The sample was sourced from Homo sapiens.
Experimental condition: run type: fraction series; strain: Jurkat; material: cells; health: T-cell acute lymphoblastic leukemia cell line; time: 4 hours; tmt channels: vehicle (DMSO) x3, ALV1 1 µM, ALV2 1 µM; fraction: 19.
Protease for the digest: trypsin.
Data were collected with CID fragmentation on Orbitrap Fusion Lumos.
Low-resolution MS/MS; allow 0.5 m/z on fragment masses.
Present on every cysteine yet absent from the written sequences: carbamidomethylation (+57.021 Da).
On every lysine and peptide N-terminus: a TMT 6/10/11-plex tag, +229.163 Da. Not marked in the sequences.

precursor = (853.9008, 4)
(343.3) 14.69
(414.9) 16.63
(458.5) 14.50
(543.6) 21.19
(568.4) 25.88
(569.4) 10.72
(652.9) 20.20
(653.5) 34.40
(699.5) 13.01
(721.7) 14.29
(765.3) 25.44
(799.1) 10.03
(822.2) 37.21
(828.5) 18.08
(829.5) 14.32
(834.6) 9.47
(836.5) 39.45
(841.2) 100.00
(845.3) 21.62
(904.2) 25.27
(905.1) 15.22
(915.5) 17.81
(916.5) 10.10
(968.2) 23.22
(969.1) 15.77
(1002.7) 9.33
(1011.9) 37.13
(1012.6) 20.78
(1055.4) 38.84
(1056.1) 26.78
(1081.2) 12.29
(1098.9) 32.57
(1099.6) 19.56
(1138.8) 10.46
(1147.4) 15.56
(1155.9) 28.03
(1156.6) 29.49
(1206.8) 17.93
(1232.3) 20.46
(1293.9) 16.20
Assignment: IPQMESSTNSSSQDYSTSQEPSVASSHGVR
Chance of being right: 0.90
Competing matches: nothing close
Mods: only the fixed ones | Formula: C136[13C]4H223N40[15N]O56S | Error: +1.6 ppm | Intensity explained: 39% | Bond coverage: 12 of 29 | From protein: Ubiquitin carboxyl-terminal hydrolase 28 (USP28, Q96RU2) | Location: 703-732
Fragment matches: 343.3 [b1] | 414.9 [b5 2+] | 458.5 [b6 2+] | 568.4 [b3] | 569.4 [b3 M+1] | 699.5 [b4] | 721.7 [y14 2+] | 828.5 [b5] | 904.2 [y17 2+] | 915.5 [b6] | 916.5 [b6 M+1] | 968.2 [y18 2+] | 1002.7 [b7 or y19-H2O 2+] | 1011.9 [y19 2+] | 1055.4 [y20 2+] | 1098.9 [y21 2+] | 1155.9 [y22 2+]